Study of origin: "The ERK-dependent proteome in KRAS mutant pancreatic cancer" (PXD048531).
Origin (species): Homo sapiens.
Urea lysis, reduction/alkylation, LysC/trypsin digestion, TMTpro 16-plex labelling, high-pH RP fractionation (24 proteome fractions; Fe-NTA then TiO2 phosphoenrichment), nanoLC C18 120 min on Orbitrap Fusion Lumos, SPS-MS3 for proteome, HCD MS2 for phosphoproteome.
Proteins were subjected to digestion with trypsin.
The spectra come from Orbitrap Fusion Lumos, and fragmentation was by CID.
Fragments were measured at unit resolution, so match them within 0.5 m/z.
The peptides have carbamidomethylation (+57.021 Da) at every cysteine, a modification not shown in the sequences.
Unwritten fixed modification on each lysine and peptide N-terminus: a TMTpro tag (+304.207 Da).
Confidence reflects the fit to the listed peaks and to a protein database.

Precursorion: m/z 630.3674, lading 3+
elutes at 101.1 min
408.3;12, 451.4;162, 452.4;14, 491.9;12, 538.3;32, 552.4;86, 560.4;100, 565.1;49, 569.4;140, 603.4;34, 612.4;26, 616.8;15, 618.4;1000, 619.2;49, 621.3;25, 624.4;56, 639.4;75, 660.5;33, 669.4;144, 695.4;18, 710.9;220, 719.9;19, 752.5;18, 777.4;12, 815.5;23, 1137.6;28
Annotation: 451.4 -> y1 +K; 552.4 -> y2 +T; 639.4 -> y3 +S; 752.5 -> y4 +L; 1137.6 -> b7; 569.4 -> b7^2+; 669.4 -> b9^2+ +LS; 621.3 -> y3-H2O; 560.4 -> b7-H2O^2+; 660.5 -> b9-H2O^2+; 710.9 -> b10-H2O^2+; 624.4 -> prec-H2O^3+; 452.4 -> y1 13C
Interpretation: LLNFDTELSTK [0.90]
Modifications: only the fixed ones
Share of listed intensity explained: 46%
Bond coverage: 4 of 10
Protein: E3 ubiquitin-protein ligase RNF213 (RNF213, Q63HN8)
Position in protein: 4661-4671
Protein's organism: Homo sapiens
Neutral mass: 1888.080 Da
Residues the ladder does not order: L1-E7